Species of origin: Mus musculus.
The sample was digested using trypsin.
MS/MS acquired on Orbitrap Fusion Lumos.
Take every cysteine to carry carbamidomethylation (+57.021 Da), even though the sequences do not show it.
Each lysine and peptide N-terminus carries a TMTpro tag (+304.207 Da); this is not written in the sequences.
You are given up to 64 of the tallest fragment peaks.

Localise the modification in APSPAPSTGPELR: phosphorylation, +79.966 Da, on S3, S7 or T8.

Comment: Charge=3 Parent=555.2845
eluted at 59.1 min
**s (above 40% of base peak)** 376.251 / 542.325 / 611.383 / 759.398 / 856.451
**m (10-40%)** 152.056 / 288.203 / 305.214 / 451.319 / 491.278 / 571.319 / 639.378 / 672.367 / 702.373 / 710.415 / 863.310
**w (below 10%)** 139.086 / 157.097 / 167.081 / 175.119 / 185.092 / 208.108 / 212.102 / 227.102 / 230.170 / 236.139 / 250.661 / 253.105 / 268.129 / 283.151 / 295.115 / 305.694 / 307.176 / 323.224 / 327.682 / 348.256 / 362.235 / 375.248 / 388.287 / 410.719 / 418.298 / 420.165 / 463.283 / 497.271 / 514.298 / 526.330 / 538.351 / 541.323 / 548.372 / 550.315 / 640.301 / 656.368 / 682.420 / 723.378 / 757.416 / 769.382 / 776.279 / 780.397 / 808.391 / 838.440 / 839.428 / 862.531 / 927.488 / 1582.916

S3 is the modified position, so the peptide reads APS[Phospho]PAPSTGPELR. Take y7 at 759.398, y8 at 856.451 and y9 at 927.488: this evidence fits S3 and not S7. Agreement with y6 at 672.367, y7 at 759.398 and y8 at 856.451 is found for S3 but not for T8.

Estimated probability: 0.99
Fragment ions: 157.097 internal PS-CO; 167.081 internal PS-H2O; 175.119 y1; 185.092 internal PS; 227.102 internal PE; 288.203 y2; 305.214 tag ion; 327.682 y6-H2O^2; 348.256 a1; 376.251 b1; 497.271 y4-NH3; 514.298 y4; 542.325 b3-H3PO4; 571.319 y5; 639.378 b4-H3PO4; 640.301 b3; 672.367 y6; 710.415 b5-H3PO4; 759.398 y7; 780.397 a5; 808.391 b5; 838.440 y8-H2O; 839.428 y8-NH3; 856.451 y8; 927.488 y9